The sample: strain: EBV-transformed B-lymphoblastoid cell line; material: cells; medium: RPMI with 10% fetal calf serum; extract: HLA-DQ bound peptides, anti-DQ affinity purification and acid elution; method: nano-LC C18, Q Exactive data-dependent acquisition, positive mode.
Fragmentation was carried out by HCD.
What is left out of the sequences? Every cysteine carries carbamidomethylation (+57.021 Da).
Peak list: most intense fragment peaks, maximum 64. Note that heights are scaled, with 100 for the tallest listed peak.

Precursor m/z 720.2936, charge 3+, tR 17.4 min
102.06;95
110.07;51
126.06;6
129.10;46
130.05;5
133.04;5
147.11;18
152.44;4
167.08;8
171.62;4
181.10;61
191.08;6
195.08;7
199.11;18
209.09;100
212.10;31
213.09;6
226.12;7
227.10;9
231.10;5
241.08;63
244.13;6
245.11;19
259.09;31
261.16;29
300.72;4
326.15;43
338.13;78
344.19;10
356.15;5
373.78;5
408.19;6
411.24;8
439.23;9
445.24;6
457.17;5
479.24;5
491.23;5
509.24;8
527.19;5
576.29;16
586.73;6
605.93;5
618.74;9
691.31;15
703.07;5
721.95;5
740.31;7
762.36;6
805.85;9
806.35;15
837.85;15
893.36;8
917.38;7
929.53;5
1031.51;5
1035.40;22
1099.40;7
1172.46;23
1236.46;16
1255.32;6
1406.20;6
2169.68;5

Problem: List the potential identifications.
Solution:
1) EPEEPNNIHDEDCATM[Oxidation]NK, 0.99

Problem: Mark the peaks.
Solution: {"147.11": "y1", "261.16": "y2", "408.19": "y3", "509.24": "y4", "740.31": "y6", "1099.40": "y9", "1236.46": "y10", "618.74": "y10++", "837.85": "y14++", "227.10": "b2", "356.15": "b3", "129.10": "y1-H2O", "244.13": "y2-NH3", "344.19": "y3-CH4SO", "445.24": "y4-CH4SO", "491.23": "y4-H2O", "1035.40": "y9-CH4SO", "1172.46": "y10-CH4SO", "586.73": "y10-CH4SO++", "805.85": "y14-CH4SO++", "893.36": "y15-H2O++", "209.09": "b2-H2O", "338.13": "b3-H2O", "102.06": "a1", "199.11": "a2", "212.10": "internal-PN", "231.10": "internal-EE-CO", "241.08": "internal-EE-H2O", "259.09": "internal-EE", "326.15": "internal-PNN", "439.23": "internal-PNNI", "479.24": "internal-NNIH", "576.29": "internal-PNNIH", "691.31": "internal-PNNIHD", "110.07": "H immonium", "133.04": "C(cam) immonium", "806.35": "y14-CH4SO++ 13C"}

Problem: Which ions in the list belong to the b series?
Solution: b2 and b3.

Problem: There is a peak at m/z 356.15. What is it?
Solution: m/z: 356.15 | Ion: b3 | Description: the first 3 residues (EPE), charge 1+

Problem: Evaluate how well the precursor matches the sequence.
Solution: Referenced to the computed m/z of 720.2932, the error is +0.5 ppm.

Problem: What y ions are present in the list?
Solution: y1, y2, y3, y4, y6, y9, y10 and y14.